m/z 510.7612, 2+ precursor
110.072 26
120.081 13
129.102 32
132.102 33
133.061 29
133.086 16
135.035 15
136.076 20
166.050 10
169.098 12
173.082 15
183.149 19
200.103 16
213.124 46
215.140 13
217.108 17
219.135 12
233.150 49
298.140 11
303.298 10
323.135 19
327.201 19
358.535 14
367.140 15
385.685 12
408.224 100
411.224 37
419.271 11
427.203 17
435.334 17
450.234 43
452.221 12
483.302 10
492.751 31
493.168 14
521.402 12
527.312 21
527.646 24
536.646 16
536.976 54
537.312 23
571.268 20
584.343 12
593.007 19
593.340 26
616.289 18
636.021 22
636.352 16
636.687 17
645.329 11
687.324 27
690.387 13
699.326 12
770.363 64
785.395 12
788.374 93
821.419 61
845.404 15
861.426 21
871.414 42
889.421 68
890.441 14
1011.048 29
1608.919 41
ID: AQMREATTL (almost certain)
Modifications: none | Molecular formula: C41H73N13O15S | Precursor error: +0.8 ppm | Cleavages seen: 5 of 8
Ion assignments: y1 at 132.102; b2 at 200.103; y2-H2O at 215.140; y2 at 233.150; b7-H2O^2+ at 385.685; b5 at 616.289; b6 at 687.324; b7-H2O at 770.363; b7 at 788.374; y7 at 821.419; a8 at 861.426; b8-H2O at 871.414; b8 at 889.421

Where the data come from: The analysed material came from Homo sapiens. Protease: none. Analysis was carried out on Orbitrap Ascend.